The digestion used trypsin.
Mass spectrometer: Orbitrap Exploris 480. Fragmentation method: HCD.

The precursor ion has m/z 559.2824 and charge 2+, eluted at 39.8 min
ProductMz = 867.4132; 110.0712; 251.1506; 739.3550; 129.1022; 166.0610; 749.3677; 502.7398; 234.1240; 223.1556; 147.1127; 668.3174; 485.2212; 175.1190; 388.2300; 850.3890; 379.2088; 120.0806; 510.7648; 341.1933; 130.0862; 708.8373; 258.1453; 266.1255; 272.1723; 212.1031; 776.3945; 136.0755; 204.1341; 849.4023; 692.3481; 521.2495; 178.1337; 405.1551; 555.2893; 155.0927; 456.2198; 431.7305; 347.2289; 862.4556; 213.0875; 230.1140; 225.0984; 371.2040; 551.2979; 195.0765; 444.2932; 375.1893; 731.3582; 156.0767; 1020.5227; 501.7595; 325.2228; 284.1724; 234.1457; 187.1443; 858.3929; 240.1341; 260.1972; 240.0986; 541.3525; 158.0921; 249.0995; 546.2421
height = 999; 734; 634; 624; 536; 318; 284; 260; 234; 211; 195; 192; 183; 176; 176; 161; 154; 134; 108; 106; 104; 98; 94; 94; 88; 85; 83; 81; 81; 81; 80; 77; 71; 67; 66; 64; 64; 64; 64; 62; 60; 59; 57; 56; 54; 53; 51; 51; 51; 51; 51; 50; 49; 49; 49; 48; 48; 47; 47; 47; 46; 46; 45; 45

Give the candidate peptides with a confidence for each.
LHQAFVC[Carbamidomethyl]SR
Assignment confidence: 99%
Alternative assignments: none found

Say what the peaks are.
{"110.0712": "immonium H", "120.0806": "immonium F", "158.0921": "y1-NH3", "175.1190": "y1", "223.1556": "a2", "251.1506": "b2", "266.1255": "int. HQ", "379.2088": "b3", "405.1551": "y3-NH3", "502.7398": "y8++", "521.2495": "y4", "668.3174": "y5", "739.3550": "y6", "849.4023": "y7-H2O", "850.3890": "y7-NH3", "867.4132": "y7"}